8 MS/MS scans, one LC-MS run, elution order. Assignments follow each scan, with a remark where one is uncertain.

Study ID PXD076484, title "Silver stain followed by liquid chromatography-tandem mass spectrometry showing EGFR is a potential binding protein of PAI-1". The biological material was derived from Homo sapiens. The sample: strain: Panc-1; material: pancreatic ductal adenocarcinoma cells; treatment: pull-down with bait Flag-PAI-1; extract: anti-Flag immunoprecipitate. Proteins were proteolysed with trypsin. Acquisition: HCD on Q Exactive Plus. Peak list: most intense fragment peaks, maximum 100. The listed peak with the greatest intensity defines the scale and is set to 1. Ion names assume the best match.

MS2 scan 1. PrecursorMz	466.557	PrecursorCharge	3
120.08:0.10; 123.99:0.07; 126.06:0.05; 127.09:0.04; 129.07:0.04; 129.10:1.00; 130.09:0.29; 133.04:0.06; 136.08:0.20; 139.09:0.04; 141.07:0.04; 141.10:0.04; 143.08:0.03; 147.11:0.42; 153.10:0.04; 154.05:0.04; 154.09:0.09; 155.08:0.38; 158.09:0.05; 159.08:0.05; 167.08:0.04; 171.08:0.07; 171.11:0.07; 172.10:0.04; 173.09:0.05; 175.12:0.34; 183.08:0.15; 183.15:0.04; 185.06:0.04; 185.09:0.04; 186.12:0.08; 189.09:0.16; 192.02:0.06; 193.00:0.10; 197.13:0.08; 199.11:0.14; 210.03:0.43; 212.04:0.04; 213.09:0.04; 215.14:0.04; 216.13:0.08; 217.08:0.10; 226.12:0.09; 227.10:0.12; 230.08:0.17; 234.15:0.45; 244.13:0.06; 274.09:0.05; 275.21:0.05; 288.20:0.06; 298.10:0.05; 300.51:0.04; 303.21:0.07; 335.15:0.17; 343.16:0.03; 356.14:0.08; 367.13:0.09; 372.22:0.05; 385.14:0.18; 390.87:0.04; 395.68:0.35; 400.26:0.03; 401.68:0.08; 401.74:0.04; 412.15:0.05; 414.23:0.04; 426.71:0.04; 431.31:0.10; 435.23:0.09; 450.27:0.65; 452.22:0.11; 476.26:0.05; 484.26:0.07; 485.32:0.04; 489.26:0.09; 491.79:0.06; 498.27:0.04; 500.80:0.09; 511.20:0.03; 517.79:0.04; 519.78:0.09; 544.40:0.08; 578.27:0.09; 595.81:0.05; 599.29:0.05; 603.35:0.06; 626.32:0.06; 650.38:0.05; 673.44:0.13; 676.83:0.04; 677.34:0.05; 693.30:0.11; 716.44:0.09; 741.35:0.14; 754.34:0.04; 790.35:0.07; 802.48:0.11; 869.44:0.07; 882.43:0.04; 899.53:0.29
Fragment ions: [(129.10, "y(1)-H2O"), (130.09, "y(1)-NH3"), (147.11, "y(1)"), (173.09, "a(2)"), (183.08, "b(2)-H2O"), (216.13, "y(2)-H2O"), (234.15, "y(2)"), (298.10, "b(3)-H2O"), (367.13, "y(3)-H2O"), (372.22, "internal KDK"), (385.14, "y(3)"), (412.15, "b(4)-H2O"), (426.71, "y(7)-NH3²⁺"), (435.23, "y(7)²⁺"), (498.27, "b(9)-H2O²⁺"), (626.32, "y(5)"), (741.35, "y(6)"), (754.34, "b(7)-H2O"), (869.44, "y(7)"), (882.43, "b(8)-H2O")]
Potential peptides:
1. EADNVKDKLC[Trioxidation]SK | highly likely, 90%
Mods: trioxidation on C10 | From protein: Protein canopy homolog 2 (CNPY2, Q9Y2B0) | Organism: Homo sapiens

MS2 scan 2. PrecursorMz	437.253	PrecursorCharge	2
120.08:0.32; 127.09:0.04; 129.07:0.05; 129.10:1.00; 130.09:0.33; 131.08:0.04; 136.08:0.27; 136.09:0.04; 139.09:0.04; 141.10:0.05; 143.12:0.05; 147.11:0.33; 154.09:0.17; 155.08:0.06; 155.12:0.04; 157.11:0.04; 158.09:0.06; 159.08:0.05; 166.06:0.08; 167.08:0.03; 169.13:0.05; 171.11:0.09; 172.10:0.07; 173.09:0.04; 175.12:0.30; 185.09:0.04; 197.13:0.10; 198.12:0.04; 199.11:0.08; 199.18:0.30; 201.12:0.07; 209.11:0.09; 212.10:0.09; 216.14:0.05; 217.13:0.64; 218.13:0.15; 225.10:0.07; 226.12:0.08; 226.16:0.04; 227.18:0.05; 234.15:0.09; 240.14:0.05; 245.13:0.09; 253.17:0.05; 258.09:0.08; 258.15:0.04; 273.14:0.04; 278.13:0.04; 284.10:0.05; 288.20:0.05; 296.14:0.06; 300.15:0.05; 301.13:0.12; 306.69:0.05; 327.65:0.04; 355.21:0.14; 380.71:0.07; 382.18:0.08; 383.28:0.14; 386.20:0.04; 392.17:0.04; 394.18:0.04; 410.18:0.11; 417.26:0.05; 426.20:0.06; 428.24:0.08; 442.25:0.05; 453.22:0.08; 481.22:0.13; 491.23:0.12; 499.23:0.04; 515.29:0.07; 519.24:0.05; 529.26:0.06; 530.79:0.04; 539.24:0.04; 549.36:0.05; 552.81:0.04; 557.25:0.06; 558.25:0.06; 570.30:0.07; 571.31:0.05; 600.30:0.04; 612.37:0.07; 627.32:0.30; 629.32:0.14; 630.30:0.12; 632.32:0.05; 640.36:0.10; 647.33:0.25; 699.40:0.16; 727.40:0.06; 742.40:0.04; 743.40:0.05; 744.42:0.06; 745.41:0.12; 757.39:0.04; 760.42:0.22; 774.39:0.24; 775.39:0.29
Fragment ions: [(129.10, "y(1)-H2O"), (130.09, "y(1)-NH3"), (147.11, "y(1)"), (199.18, "a(2)"), (216.14, "y(2)-H2O"), (227.18, "b(2)"), (234.15, "y(2)"), (380.71, "y(6)²⁺"), (383.28, "b(3)"), (394.18, "y(3)"), (428.24, "p-H2O²⁺"), (491.23, "y(4)"), (629.32, "y(5)-H2O"), (630.30, "y(5)-NH3"), (640.36, "b(5)"), (647.33, "y(5)"), (699.40, "a(6)"), (727.40, "b(6)"), (742.40, "y(6)-H2O"), (743.40, "y(6)-NH3"), (760.42, "y(6)")]
Potential peptides:
1. LIRPC[Carbamidomethyl]SK | almost certain, 99%
Mods: carbamidomethylation on C5 | From protein: Small ribosomal subunit protein uS8 (RPS15A, P62244) | Organism: Homo sapiens

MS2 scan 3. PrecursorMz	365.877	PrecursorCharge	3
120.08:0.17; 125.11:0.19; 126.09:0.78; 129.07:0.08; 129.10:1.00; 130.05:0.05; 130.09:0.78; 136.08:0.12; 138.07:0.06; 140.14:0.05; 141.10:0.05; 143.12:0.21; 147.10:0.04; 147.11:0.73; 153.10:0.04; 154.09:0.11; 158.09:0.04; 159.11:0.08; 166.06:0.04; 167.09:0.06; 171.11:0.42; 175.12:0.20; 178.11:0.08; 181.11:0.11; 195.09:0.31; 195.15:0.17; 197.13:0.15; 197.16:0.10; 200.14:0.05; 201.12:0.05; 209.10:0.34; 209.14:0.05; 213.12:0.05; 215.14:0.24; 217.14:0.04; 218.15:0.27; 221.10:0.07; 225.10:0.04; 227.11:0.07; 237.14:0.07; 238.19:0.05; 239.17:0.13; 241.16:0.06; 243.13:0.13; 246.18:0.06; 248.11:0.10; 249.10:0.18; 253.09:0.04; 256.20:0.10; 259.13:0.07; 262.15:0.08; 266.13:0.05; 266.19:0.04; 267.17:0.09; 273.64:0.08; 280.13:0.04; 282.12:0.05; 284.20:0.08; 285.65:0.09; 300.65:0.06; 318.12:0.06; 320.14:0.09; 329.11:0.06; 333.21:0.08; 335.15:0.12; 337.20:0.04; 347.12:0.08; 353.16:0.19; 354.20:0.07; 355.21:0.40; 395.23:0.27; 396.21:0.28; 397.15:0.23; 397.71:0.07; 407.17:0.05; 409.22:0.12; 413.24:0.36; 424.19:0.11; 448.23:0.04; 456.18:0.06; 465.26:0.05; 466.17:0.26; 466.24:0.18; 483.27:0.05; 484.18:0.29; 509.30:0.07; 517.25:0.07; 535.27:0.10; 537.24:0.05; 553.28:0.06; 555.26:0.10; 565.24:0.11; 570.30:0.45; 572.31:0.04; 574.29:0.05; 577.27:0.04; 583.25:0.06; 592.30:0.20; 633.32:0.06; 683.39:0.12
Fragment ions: [(129.10, "y(1)-H2O"), (130.09, "y(1)-NH3"), (143.12, "a(1)"), (147.11, "y(1)"), (171.11, "b(1)"), (178.11, "y(3)²⁺"), (200.14, "y(2)-H2O"), (201.12, "y(2)-NH3"), (218.15, "y(2)"), (256.20, "a(2)"), (266.19, "b(2)-H2O"), (267.17, "b(2)-NH3"), (284.20, "b(2)"), (285.65, "y(5)²⁺"), (335.15, "internal SQH-H2O"), (337.20, "y(3)-H2O"), (353.16, "internal SQH"), (355.21, "y(3)"), (395.23, "b(3)-H2O"), (396.21, "b(3)-NH3"), (397.71, "y(7)-H2O²⁺"), (413.24, "b(3)"), (424.19, "internal SQHA"), (465.26, "y(4)-H2O"), (466.24, "y(4)-NH3"), (483.27, "y(4)"), (509.30, "b(4)-NH3"), (553.28, "y(5)-NH3"), (570.30, "y(5)")]
Potential peptides:
1. [Acetyl]-KIEISQHAK | highly likely, 90%
Mods: acetylation on the N-terminus | From protein: Large ribosomal subunit protein eL43 (RPL37A, P61513) | Organism: Homo sapiens

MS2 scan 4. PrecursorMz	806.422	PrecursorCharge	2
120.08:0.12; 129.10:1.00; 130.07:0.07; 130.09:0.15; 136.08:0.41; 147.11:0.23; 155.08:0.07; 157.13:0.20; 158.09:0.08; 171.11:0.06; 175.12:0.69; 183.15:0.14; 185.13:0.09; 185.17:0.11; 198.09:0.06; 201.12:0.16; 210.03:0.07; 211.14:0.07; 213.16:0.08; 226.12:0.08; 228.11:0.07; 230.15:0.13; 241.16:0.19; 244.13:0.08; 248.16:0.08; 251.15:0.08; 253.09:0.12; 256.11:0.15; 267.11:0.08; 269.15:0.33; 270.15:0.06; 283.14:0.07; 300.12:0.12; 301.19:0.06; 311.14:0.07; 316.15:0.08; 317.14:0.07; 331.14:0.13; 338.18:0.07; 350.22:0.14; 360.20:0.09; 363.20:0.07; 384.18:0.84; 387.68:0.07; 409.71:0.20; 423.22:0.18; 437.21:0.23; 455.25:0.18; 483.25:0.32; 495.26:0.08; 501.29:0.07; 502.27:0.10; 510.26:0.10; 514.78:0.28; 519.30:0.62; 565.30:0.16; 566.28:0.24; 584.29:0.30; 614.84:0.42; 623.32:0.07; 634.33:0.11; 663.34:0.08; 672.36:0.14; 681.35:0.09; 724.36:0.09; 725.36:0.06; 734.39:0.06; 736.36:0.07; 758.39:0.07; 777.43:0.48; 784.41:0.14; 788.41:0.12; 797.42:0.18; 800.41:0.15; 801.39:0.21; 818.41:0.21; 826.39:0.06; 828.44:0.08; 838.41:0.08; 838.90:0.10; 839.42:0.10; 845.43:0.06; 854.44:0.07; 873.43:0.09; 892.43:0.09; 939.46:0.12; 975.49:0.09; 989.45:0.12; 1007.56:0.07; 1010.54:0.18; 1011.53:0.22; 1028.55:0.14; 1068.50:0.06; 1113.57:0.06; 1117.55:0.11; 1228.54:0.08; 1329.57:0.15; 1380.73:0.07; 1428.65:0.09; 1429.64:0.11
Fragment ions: [(158.09, "y(1)-NH3"), (175.12, "y(1)"), (183.15, "internal PI-CO"), (201.12, "internal VT"), (211.14, "internal PI"), (241.16, "a(2)"), (269.15, "b(2)"), (300.12, "internal PSD"), (316.15, "internal DVT"), (384.18, "b(3)"), (409.71, "y(7)²⁺"), (455.25, "a(4)"), (483.25, "b(4)"), (501.29, "y(4)-H2O"), (502.27, "y(4)-NH3"), (510.26, "internal PIPSD"), (514.78, "y(9)²⁺"), (519.30, "y(4)"), (565.30, "y(10)²⁺"), (566.28, "b(5)-H2O"), (584.29, "b(5)"), (614.84, "y(11)²⁺"), (634.33, "y(5)"), (663.34, "b(6)-H2O"), (672.36, "y(12)²⁺"), (681.35, "b(6)"), (797.42, "p-H2O²⁺"), (800.41, "y(7)-H2O"), (801.39, "y(7)-NH3"), (818.41, "y(7)"), (1010.54, "y(9)-H2O"), (1011.53, "y(9)-NH3"), (1028.55, "y(9)")]
Potential peptides:
1. [Delta:H(2)C(2)]-IEDVTPIPSDSTRR | highly likely, 90%
Mods: an acetaldehyde adduct on the N-terminus | From protein: Small ribosomal subunit protein uS11 (RPS14, P62263) | Organism: Homo sapiens

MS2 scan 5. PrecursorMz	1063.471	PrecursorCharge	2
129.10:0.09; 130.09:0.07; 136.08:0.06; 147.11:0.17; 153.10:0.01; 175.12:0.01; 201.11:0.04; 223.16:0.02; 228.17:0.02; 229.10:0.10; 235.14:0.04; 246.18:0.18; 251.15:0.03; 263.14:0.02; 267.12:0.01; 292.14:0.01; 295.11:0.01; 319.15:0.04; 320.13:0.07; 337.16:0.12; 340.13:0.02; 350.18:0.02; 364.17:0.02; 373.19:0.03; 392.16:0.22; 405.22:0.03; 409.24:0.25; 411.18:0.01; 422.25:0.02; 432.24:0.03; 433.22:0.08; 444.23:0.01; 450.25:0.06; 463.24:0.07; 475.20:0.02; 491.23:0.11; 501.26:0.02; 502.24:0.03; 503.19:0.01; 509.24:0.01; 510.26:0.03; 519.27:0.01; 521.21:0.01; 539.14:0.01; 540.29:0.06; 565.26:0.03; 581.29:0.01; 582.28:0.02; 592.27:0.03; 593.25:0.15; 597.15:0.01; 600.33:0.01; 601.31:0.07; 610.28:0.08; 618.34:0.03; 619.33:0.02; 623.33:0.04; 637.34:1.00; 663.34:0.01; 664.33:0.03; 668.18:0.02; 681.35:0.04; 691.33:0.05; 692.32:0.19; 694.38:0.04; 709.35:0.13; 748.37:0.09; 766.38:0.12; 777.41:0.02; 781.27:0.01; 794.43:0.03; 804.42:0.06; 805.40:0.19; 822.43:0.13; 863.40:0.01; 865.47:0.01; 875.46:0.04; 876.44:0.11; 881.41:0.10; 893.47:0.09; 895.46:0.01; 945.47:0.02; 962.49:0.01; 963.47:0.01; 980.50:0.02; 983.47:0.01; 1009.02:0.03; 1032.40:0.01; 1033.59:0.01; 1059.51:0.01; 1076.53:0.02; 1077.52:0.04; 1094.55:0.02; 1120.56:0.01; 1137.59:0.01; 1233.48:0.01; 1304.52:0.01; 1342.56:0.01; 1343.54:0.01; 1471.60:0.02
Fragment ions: [(129.10, "y(1)-H2O"), (130.09, "y(1)-NH3"), (136.08, "immonium Y"), (147.11, "y(1)"), (201.11, "internal PM-CO"), (223.16, "internal HL-CO"), (228.17, "y(2)-H2O"), (229.10, "internal PM"), (235.14, "internal YV-CO"), (246.18, "y(2)"), (251.15, "internal HL"), (263.14, "internal YV"), (267.12, "internal MY-CO"), (295.11, "internal MY"), (319.15, "b(3)-H2O"), (320.13, "b(3)-NH3"), (337.16, "b(3)"), (373.19, "internal LC[Carbamidomethyl]V"), (392.16, "internal PMY"), (409.24, "y(3)"), (411.18, "internal HLC[Carbamidomethyl]"), (422.25, "a(4)"), (432.24, "b(4)-H2O"), (433.22, "b(4)-NH3"), (444.23, "internal C[Carbamidomethyl]VLA"), (450.25, "b(4)"), (491.23, "internal PMYV"), (521.21, "internal EPMY"), (540.29, "y(4)"), (582.28, "a(5)"), (592.27, "b(5)-H2O"), (593.25, "b(5)-NH3"), (610.28, "b(5)"), (637.34, "y(5)"), (681.35, "a(6)"), (691.33, "b(6)-H2O"), (692.32, "b(6)-NH3"), (709.35, "b(6)"), (748.37, "y(6)-H2O"), (766.38, "y(6)"), (794.43, "a(7)"), (804.42, "b(7)-H2O"), (805.40, "b(7)-NH3"), (822.43, "b(7)"), (863.40, "y(7)-H2O"), (865.47, "a(8)"), (875.46, "b(8)-H2O"), (876.44, "b(8)-NH3"), (881.41, "y(7)"), (893.47, "b(8)"), (962.49, "b(9)-H2O"), (963.47, "b(9)-NH3"), (980.50, "b(9)"), (1032.40, "y(8)"), (1076.53, "b(10)-H2O"), (1077.52, "b(10)-NH3"), (1094.55, "b(10)"), (1233.48, "y(10)"), (1304.52, "y(11)"), (1342.56, "b(12)-H2O"), (1343.54, "b(12)-NH3"), (1471.60, "b(13)-H2O")]
Potential peptides:
1. QAHLC[Carbamidomethyl]VLASNC[Trioxidation]DEPMYVK | highly likely, 90%
Mods: carbamidomethylation on C5 and trioxidation on C11 | From protein: Small ribosomal subunit protein eS12 (RPS12, P25398) | Organism: Homo sapiens

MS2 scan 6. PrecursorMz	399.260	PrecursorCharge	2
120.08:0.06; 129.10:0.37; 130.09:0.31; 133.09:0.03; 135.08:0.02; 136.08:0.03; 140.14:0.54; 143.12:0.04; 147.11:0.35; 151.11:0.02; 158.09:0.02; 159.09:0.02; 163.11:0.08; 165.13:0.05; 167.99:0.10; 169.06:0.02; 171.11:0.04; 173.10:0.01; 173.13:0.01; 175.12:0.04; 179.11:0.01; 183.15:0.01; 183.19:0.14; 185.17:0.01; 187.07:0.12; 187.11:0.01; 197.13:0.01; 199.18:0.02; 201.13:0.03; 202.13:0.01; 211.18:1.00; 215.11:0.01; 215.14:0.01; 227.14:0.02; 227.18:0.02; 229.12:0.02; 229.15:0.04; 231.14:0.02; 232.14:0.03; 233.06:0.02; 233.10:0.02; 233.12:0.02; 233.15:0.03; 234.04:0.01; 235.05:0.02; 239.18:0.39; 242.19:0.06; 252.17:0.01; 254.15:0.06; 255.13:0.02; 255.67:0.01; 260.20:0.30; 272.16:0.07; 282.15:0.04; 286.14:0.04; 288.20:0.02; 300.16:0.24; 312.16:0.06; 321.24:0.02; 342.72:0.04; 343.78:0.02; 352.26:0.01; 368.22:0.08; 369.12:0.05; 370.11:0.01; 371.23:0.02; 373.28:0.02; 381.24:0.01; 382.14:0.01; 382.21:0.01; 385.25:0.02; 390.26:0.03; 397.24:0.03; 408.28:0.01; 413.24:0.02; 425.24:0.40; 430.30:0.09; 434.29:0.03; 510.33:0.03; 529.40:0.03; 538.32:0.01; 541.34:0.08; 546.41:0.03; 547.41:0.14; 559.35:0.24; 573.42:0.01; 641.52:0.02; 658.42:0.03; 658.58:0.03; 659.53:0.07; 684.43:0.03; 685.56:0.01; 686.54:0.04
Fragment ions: [(129.10, "y(1)-H2O"), (130.09, "y(1)-NH3"), (143.12, "internal GI-CO"), (147.11, "y(1)"), (169.06, "internal EG-H2O"), (171.11, "internal GI"), (187.07, "internal EG"), (199.18, "internal IL-CO"), (201.13, "internal VE-CO"), (211.18, "a(2)"), (227.18, "internal IL"), (229.12, "internal VE"), (239.18, "b(2)"), (242.19, "y(2)-H2O"), (260.20, "y(2)"), (282.15, "internal EGI-H2O"), (286.14, "internal VEG"), (300.16, "internal EGI"), (368.22, "b(3)"), (373.28, "y(3)"), (397.24, "a(4)"), (413.24, "internal EGIL"), (425.24, "b(4)"), (430.30, "y(4)"), (510.33, "a(5)"), (538.32, "b(5)"), (541.34, "y(5)-H2O"), (559.35, "y(5)"), (658.42, "y(6)")]
Potential peptides:
1. [Delta:H(2)C(2)]-IVEGILK | highly likely, 85%
Mods: an acetaldehyde adduct on the N-terminus | From protein: Elongin-B (ELOB, Q15370) | Organism: Homo sapiens

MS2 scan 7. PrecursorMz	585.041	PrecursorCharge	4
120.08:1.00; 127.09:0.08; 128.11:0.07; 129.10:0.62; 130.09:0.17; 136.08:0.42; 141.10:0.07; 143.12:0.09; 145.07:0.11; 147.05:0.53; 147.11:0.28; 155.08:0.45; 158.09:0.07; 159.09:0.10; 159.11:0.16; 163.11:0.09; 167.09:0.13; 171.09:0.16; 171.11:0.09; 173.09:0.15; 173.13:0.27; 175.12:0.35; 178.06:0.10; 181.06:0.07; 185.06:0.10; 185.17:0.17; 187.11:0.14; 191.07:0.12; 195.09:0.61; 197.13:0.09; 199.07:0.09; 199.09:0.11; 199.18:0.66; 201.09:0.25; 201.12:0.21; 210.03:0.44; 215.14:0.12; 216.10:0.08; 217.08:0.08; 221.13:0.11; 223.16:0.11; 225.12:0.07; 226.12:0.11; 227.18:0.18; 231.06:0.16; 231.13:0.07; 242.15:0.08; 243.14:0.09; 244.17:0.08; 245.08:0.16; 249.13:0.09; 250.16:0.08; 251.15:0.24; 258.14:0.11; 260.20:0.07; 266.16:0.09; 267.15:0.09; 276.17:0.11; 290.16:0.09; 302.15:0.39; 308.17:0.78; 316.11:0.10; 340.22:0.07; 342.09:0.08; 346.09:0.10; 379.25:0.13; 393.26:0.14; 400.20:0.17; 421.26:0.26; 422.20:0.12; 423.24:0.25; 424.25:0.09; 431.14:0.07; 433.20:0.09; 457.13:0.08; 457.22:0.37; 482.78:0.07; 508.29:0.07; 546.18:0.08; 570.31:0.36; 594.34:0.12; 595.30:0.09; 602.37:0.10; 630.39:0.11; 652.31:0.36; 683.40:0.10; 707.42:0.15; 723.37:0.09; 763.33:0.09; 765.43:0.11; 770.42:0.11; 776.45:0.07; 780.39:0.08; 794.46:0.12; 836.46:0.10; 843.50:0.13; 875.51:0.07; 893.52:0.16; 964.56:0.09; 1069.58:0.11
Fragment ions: [(127.09, "b(3)³⁺"), (266.16, "b(2)"), (379.25, "b(3)"), (400.20, "y(3)"), (457.22, "y(4)"), (482.78, "b(9)²⁺"), (570.31, "y(5)"), (594.34, "b(5)"), (683.40, "y(6)"), (707.42, "b(6)"), (770.42, "y(7)"), (776.45, "b(7)-H2O"), (794.46, "b(7)"), (875.51, "b(8)-H2O"), (893.52, "b(8)"), (964.56, "b(9)")]
Potential peptides:
1. KHISQISVAEDDDESLLGHLM | highly likely, 90%
Mods: none | From protein: Adenosine 5'-monophosphoramidase HINT1 (HINT1, P49773) | Organism: Homo sapiens

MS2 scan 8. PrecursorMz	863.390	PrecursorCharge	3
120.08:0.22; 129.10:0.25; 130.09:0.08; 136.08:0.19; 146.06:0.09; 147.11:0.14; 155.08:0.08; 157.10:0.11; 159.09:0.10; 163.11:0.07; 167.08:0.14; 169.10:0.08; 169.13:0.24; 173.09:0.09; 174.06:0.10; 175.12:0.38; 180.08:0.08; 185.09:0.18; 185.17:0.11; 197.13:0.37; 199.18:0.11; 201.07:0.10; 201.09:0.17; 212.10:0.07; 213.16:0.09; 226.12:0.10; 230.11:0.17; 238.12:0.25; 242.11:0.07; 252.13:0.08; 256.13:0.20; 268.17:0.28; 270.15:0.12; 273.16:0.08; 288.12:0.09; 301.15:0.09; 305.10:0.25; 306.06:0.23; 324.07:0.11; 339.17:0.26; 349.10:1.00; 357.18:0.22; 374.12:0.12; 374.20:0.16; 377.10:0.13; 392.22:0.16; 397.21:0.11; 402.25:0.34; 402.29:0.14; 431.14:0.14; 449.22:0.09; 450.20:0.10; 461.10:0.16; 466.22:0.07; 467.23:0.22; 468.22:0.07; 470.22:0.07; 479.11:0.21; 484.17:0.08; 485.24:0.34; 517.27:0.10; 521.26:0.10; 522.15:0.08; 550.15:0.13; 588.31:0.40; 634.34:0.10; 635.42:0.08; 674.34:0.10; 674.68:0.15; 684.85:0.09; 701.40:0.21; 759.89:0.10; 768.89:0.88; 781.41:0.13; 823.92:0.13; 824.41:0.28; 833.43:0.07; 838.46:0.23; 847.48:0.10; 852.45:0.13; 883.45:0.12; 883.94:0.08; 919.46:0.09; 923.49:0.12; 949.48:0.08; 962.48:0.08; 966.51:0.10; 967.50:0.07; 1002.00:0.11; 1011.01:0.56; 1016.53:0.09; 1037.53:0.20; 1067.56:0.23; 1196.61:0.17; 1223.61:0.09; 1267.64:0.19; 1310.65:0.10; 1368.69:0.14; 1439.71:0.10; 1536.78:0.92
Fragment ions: [(175.12, "y(1)"), (226.12, "internal GAP"), (238.12, "internal APS-H2O"), (252.13, "internal PAT-H2O"), (256.13, "internal APS"), (270.15, "internal PAT"), (357.18, "internal PSAT"), (402.25, "y(3)"), (485.24, "internal PSATQ"), (517.27, "y(4)"), (588.31, "y(5)"), (684.85, "y(12)²⁺"), (701.40, "y(6)"), (759.89, "y(14)-H2O²⁺"), (768.89, "y(14)²⁺"), (823.92, "y(15)-H2O²⁺"), (824.41, "y(15)-NH3²⁺"), (838.46, "y(7)"), (883.45, "y(16)²⁺"), (949.48, "y(8)-NH3"), (962.48, "y(18)²⁺"), (966.51, "y(8)"), (1002.00, "y(19)-H2O²⁺"), (1011.01, "y(19)²⁺"), (1037.53, "y(20)-H2O²⁺"), (1067.56, "y(9)"), (1196.61, "y(10)"), (1267.64, "y(11)"), (1368.69, "y(12)"), (1439.71, "y(13)"), (1536.78, "y(14)")]
Potential peptides:
1. MM[Oxidation]C[Carbamidomethyl]GAPSATQPATAETQHIADQVR as its M+1 isotope | about even, 45%
2. M[Oxidation]MC[Carbamidomethyl]GAPSATQPATAETQHIADQVR as its M+1 isotope | about even, 40%
Positional isomers that this scan does not fully resolve.
From protein: Cystatin-B (CSTB, P04080) | Organism: Homo sapiens